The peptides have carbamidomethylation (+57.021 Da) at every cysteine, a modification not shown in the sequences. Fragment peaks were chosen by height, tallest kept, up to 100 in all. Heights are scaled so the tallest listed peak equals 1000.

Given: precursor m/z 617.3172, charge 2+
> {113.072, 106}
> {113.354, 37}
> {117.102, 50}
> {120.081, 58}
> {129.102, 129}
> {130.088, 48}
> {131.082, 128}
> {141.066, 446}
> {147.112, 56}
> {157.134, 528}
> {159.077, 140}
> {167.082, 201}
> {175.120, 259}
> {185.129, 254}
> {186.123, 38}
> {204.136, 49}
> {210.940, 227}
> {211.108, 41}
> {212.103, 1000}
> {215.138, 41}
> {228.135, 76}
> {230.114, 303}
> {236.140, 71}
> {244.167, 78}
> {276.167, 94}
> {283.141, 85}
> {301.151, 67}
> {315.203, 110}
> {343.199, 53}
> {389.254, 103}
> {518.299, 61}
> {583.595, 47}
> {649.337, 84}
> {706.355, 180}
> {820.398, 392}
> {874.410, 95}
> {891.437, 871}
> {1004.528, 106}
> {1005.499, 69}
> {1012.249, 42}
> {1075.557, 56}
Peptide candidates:
1) GTAIANGMELTR (prob. 0.99)
Elemental formula: C50H88N16O18S; Calculated mass: 1232.6183 Da; Mass error: +1.2 ppm; Share of listed intensity explained: 77%; Bond coverage: 10 of 11; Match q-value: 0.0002; Source protein: Probable cytosol aminopeptidase (pepA, Q0K7F5); Protein's organism: Cupriavidus necator; Stretches of unproven order: G1-T2
Explained peaks:
ion	m/z
b3-H2O	212.103
y8	891.437
AI-CO internal	157.134
b2-H2O	141.066
y7	820.398
b3	230.114
y1	175.120
AI internal	185.129
y6	706.355
b2	159.077
a2	131.082
a4	315.203
y9	1004.528
y3	389.254
y8-NH3	874.410
y2	276.167
y5	649.337
y4	518.299
y10	1075.557
b4	343.199
LT internal	215.138

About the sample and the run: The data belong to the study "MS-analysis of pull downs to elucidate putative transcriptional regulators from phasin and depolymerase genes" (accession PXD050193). The sample is from Cupriavidus necator H16. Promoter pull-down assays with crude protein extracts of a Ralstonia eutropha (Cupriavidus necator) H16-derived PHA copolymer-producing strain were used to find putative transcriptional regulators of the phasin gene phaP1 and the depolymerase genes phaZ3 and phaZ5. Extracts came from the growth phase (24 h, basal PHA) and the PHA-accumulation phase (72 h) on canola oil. Sample conditions: strain: Re2058/pCB113 (derived from H16); material: promoter pull-down eluate from crude protein extract; medium: mineral salts medium with canola oil and urea; treatment: promoter DNA pull-down. Digestion enzyme: trypsin. The instrument in this experiment was Q Exactive HF. Fragment m/z values are singly charged equivalents where a charge could be assigned, and as recorded otherwise.